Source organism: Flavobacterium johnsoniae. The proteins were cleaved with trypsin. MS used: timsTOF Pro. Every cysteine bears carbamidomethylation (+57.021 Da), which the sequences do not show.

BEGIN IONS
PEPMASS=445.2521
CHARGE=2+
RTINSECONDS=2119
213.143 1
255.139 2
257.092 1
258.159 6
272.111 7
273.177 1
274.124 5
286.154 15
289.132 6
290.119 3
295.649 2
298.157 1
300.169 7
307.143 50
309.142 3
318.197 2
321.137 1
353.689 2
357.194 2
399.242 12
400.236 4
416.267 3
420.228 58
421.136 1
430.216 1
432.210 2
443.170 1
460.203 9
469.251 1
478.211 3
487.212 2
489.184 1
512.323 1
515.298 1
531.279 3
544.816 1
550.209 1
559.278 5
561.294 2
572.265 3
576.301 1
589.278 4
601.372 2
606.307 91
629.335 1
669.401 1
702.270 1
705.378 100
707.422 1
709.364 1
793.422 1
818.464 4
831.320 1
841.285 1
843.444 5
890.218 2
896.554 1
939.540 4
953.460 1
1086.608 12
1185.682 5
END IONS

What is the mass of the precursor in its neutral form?
888.490 Da. Working: subtract the proton mass 1.00728 from the m/z, then multiply by 2.

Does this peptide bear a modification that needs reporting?
No, there is none to report.

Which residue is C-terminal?
K, lysine.

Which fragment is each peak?
705.378 (y5) | 606.307 (y4) | 420.228 (y3) | 307.143 (y2) | 286.154 (internal VW) | 399.242 (internal IVW) | 460.203 (internal WLC) | 300.169 (internal WL) | 289.132 (y2-18) | 258.159 (internal VW-28) | 274.124 (internal LC) | 589.278 (y4-17) | 818.464 (y6) | 290.119 (y2-17) | 512.323 (internal IVWL)

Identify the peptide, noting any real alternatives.
AIVWLCK
Confidence: near certain
Close rivals: none

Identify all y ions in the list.
y2, y3, y4, y5 and y6.